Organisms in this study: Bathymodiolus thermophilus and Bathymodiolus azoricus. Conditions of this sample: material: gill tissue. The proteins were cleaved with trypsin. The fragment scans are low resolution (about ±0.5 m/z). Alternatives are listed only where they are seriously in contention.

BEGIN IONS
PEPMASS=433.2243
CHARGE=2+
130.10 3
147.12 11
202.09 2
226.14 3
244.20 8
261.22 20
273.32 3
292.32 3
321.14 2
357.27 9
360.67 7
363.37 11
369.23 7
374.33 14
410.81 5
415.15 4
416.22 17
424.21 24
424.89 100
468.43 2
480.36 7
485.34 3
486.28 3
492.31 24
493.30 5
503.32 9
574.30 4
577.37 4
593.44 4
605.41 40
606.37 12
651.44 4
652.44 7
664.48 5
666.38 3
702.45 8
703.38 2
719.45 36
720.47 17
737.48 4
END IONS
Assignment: KYAELNQ
Match confidence: 99%
Alternative assignments: none close
Modified residues: none
Calculated mass: 864.4341 Da
Cleavages seen: 6 of 6
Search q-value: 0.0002
Observed mass: 864.434 Da
Peak assignments: 130.10 = y1-NH3 | 147.12 = y1 | 244.20 = y2-NH3 | 261.22 = y2 | 292.32 = b2 | 357.27 = y3-NH3 | 363.37 = b3 | 374.33 = y3 | 424.21 = p-H2O^2 | 485.34 = y4-H2O | 492.31 = b4 | 493.30 = b4+i | 503.32 = y4 | 574.30 = y5 | 577.37 = a5 | 605.41 = b5 | 606.37 = b5+i | 702.45 = b6-NH3 | 703.38 = b6-NH3+i | 719.45 = b6 | 720.47 = b6+i | 737.48 = y6